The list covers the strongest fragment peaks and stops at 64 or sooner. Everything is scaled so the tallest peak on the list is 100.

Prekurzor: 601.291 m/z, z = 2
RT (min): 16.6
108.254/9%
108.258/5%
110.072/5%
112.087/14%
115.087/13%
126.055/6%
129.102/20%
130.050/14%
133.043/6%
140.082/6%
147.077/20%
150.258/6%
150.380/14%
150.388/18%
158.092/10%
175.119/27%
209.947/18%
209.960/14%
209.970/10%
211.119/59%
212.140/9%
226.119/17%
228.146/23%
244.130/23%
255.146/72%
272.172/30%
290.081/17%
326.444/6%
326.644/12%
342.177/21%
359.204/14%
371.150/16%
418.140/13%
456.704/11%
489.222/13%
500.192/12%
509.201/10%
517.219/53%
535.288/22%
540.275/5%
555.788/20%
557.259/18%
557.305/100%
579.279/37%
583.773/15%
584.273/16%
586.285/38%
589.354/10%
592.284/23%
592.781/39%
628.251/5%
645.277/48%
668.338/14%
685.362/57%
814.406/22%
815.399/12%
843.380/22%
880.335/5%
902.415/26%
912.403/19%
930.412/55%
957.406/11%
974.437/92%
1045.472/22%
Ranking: {"ARC[Carbamidomethyl]EQPTSPR": "high"}
Molecular formula: C47H80N18O17S; Calculated monoisotopic mass: 1200.5670 Da; Intensity explained: 69%; Cleavages seen: 7 of 9; Protein: Alpha-2-macroglobulin-like protein 1 (A2ML1, A8K2U0); Protein positions: 1336-1345; Species: Homo sapiens; Observed mass: 1200.567 Da; Residues the ladder does not order: A1-R2, P6-T7
Fragment matches:
108.254/9% <n/a>
108.258/5% <n/a>
110.072/5% <n/a>
112.087/14% <imm. R-NH3>
115.087/13% <n/a>
126.055/6% <n/a>
129.102/20% <n/a>
130.050/14% <n/a>
133.043/6% <imm. C(cam)>
140.082/6% <n/a>
147.077/20% <n/a>
150.258/6% <n/a>
150.380/14% <n/a>
150.388/18% <n/a>
158.092/10% <y1-NH3>
175.119/27% <y1>
209.947/18% <n/a>
209.960/14% <n/a>
209.970/10% <n/a>
211.119/59% <b2-NH3>
212.140/9% <n/a>
226.119/17% <internal-QP>
228.146/23% <b2>
244.130/23% <n/a>
255.146/72% <y2-NH3>
272.172/30% <y2>
290.081/17% <internal-C[Carbamidomethyl]E>
326.444/6% <n/a>
326.644/12% <n/a>
342.177/21% <y3-NH3>
359.204/14% <y3>
371.150/16% <b3-NH3>
418.140/13% <internal-C[Carbamidomethyl]EQ>
456.704/11% <b8-H2O(2+)>
489.222/13% <a4>
500.192/12% <b4-NH3>
509.201/10% <n/a>
517.219/53% <b4>
535.288/22% <n/a>
540.275/5% <y5-NH3>
555.788/20% <n/a>
557.259/18% <y9-NH3(2+)>
557.305/100% <y5>
579.279/37% <n/a>
583.773/15% <n/a>
584.273/16% <n/a>
586.285/38% <n/a>
589.354/10% <n/a>
592.284/23% <p-H2O(2+)>
592.781/39% <p-NH3(2+)>
628.251/5% <b5-NH3>
645.277/48% <b5>
668.338/14% <y6-NH3>
685.362/57% <y6>
814.406/22% <y7>
815.399/12% <n/a>
843.380/22% <b7>
880.335/5% <n/a>
902.415/26% <a8>
912.403/19% <b8-H2O>
930.412/55% <b8>
957.406/11% <y8-NH3>
974.437/92% <y8>
1045.472/22% <n/a>

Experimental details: The biological material was derived from Homo sapiens. Sample details: material: stimulated saliva; extract: LysC and trypsin digest; method: nano-LC C18 reversed phase, Q Exactive HF, top12 DDA HCD. Digestion was done with trypsin. The experiment used HCD for fragmentation.